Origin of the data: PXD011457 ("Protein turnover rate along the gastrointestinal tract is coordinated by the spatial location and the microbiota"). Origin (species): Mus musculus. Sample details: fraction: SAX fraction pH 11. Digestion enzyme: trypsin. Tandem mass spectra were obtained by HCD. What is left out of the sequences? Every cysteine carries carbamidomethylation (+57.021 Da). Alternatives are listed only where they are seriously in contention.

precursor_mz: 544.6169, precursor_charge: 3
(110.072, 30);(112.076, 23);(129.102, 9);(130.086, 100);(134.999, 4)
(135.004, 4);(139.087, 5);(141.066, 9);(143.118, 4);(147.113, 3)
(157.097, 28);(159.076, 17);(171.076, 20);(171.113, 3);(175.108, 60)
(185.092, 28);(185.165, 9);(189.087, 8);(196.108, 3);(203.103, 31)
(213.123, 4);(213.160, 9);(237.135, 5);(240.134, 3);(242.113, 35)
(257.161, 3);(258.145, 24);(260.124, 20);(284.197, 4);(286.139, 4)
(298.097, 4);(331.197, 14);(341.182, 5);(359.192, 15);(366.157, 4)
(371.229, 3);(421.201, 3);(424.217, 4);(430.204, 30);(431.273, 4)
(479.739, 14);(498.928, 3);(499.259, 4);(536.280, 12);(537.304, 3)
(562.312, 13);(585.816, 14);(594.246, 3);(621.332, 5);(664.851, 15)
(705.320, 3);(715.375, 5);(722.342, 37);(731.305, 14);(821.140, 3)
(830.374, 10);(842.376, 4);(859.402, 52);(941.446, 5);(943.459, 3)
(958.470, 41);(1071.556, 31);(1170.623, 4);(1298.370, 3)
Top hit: TTTSAVIVHCMRQK
Match probability: 99%
Modified residues: only the fixed ones
Theoretical neutral mass: 1630.8283 Da
Cleavages seen: 11 of 13
Measured neutral mass: 1630.829 Da
Assigned peaks: 110.07: Imm-H; 129.10: y1-H2O; 130.09: y1-NH3; 141.07: internal SA-H2O; 143.12: internal AV-CO; 147.11: y1; 159.08: internal SA; 171.08: internal TS-H2O; 171.11: internal AV; 175.11: a2; 185.09: b2-H2O; 185.17: internal VI-CO; 189.09: internal TS; 203.10: b2; 213.16: internal VI; 237.14: internal VH; 242.11: internal TSA-H2O; 257.16: y2-H2O; 258.15: y2-NH3; 260.12: internal TSA; 284.20: internal AVI; 286.14: b3-H2O; 298.10: internal HC; 359.19: internal TSAV; 371.23: internal SAVI; 430.20: y6^2; 431.27: y3; 479.74: y7^2; 536.28: y8^2; 562.31: y4; 585.82: y9^2; 621.33: y10^2; 664.85: y11^2; 705.32: y5-NH3; 715.38: y12^2; 722.34: y5; 842.38: y6-NH3; 859.40: y6; 941.45: y7-NH3; 958.47: y7; 1071.56: y8; 1170.62: y9